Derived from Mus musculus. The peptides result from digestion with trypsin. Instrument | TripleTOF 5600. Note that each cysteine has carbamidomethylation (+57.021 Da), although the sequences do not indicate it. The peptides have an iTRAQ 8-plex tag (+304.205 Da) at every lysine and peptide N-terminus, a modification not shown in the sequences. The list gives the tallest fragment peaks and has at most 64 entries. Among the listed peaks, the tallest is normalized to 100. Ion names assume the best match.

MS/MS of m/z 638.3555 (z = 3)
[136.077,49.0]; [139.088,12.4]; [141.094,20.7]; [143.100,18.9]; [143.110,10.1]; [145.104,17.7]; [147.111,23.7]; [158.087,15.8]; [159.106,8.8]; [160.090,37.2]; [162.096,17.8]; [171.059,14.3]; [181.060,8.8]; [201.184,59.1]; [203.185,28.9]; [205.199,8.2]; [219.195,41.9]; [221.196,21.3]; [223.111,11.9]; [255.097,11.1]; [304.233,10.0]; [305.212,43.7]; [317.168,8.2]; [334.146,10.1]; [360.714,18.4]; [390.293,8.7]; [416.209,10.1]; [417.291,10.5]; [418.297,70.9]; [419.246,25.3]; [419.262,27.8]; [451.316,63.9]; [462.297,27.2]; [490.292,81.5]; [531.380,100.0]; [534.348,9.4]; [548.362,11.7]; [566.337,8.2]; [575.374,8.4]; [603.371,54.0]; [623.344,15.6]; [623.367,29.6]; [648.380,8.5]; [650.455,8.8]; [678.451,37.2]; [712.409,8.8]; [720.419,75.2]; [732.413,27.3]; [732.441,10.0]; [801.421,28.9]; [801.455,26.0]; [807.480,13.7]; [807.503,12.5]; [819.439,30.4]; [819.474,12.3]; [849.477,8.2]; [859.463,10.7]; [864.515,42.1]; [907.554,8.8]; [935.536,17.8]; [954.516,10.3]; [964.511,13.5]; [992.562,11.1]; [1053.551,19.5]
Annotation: 451.32 y1 +K | 566.34 y2 +D | 623.37 y3 +G | 720.42 y4 +P | 360.71 y4++ | 418.30 b1 +L | 531.38 b2 +L | 678.45 b3 +F | 807.50 b4 +E | 864.52 b5 +G | 935.54 b6 +A | 992.56 b7 +G | 650.46 a3 | 907.55 a6 | 305.21 whole tag
Best candidate: LLFEGAGSNPGDK
Reliability: 99%
PTMs: only the fixed ones
Theoretical neutral mass: 1912.0516 Da
Error: -3.6 ppm
Explained intensity: 36%
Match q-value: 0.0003
From protein: V-type proton ATPase subunit d 1 (Atp6v0d1, P51863)
Location: 276-288
Precursor neutral mass: 1912.045 Da